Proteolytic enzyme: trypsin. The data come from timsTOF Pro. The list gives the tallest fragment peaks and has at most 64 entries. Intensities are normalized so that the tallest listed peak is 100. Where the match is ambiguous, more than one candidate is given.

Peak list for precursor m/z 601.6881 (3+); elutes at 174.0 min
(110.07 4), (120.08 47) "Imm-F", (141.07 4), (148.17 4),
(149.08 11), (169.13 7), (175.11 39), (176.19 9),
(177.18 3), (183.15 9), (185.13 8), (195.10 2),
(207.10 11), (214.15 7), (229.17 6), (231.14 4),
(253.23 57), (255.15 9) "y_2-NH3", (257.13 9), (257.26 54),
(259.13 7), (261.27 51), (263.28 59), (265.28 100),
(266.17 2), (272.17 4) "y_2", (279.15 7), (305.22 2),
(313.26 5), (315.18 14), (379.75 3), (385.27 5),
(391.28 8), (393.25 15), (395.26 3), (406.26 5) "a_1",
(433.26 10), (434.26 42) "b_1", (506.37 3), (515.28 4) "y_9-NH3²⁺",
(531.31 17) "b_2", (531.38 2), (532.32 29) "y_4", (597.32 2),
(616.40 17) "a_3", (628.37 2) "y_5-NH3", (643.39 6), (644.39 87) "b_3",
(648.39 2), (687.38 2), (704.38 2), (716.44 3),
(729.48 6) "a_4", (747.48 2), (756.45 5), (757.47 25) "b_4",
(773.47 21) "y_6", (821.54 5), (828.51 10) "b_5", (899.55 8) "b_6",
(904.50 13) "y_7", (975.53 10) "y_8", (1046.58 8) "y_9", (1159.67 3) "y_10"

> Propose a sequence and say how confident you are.
[TMTpro]-EPLLAAMQIFLPR
Confidence: almost certain

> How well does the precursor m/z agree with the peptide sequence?
Theory gives m/z 601.6889; the error is then -1.3 ppm.

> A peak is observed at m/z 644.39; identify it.
Assignment for m/z 644.39: b_3, i.e. the first 3 residues (EPL), charge 1+.

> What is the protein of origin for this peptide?
Importin-8 isoform X7 (Ipo8, A0A9J7GLU1), residues 169 to 181.